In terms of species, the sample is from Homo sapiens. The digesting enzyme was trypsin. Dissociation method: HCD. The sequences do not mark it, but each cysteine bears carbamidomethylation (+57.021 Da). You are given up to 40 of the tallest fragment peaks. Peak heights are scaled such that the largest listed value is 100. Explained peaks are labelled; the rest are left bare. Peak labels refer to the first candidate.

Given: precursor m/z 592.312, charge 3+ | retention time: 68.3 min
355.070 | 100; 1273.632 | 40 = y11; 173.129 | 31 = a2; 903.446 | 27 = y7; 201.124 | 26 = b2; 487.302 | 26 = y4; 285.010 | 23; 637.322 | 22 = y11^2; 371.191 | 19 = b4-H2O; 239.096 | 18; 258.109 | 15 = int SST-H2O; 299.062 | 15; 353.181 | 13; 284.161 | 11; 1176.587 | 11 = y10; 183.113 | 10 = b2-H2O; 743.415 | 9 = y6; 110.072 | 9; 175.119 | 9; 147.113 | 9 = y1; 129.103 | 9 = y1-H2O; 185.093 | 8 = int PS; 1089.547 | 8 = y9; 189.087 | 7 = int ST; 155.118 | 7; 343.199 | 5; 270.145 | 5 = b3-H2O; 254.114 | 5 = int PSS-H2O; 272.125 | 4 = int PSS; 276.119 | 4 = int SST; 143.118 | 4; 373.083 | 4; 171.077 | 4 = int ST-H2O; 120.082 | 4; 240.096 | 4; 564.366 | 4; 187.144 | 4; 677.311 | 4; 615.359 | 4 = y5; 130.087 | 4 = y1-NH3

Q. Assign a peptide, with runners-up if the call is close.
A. LSSTLPSSVCQQPSRK
Assignment confidence: firm
Alternative assignments: none close

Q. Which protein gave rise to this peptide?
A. Centrosomal protein of 152 kDa (CEP152, O94986), residues 1674 to 1689.

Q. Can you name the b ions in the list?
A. b2.

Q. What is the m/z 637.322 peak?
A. At m/z 637.322 the ion is y11^2, which denotes the last 11 residues (PSSVCQQPSRK), charge 2+.

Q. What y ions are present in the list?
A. y1, y4, y5, y6, y7, y9, y10 and y11.